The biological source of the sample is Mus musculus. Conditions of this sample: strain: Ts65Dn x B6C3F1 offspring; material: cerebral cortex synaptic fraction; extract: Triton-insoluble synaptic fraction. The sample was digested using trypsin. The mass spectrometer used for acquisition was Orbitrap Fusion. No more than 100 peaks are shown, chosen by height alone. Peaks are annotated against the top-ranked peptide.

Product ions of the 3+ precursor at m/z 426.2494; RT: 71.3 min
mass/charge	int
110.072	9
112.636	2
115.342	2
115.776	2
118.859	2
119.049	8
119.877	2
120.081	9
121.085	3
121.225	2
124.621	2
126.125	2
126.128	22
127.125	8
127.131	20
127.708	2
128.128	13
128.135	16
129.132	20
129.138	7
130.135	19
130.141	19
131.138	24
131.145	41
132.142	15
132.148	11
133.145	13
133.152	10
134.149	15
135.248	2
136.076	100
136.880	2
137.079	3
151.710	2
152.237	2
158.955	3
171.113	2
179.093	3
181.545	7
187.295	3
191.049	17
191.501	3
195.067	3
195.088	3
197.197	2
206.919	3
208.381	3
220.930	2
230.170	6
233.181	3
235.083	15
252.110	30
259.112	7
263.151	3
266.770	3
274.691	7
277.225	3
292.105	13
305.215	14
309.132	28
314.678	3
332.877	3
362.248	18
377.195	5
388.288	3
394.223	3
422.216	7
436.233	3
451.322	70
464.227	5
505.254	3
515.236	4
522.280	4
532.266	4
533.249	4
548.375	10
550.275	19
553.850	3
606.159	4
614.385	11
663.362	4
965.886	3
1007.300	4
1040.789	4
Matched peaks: 451.322 = y1 | 614.385 = y2 | 252.110 = b2 | 309.132 = b3 | 422.216 = b4 | 550.275 = b6 | 663.362 = b7 | 235.083 = b2-NH3 | 292.105 = b3-NH3 | 532.266 = b6-H2O | 533.249 = b6-NH3 | 394.223 = a4 | 522.280 = a6 | 171.113 = GI internal | 195.088 = HG internal | 110.072 = immonium H | 136.076 = immonium Y | 305.215 = tag ion | 126.125 = reporter | 126.128 = reporter | 127.125 = reporter | 127.131 = reporter | 128.128 = reporter | 128.135 = reporter | 129.132 = reporter | 129.138 = reporter | 130.135 = reporter | 130.141 = reporter | 131.138 = reporter | 131.145 = reporter | 132.142 = reporter | 132.148 = reporter | 133.145 = reporter | 133.152 = reporter | 134.149 = reporter | 137.079 = immonium Y iso1
Candidate peptides:
1) NHGIAGLYK(+304.21): secure
Modifications: a TMTpro tag on K9; Formula: C52[13C]7H94N14[15N]2O15; Matched intensity: 76%; Backbone bonds with an ion: 6 of 8; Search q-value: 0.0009; From protein: Mitochondrial glutamate carrier 1 (Slc25a22, Q9D6M3); Residues: 180-188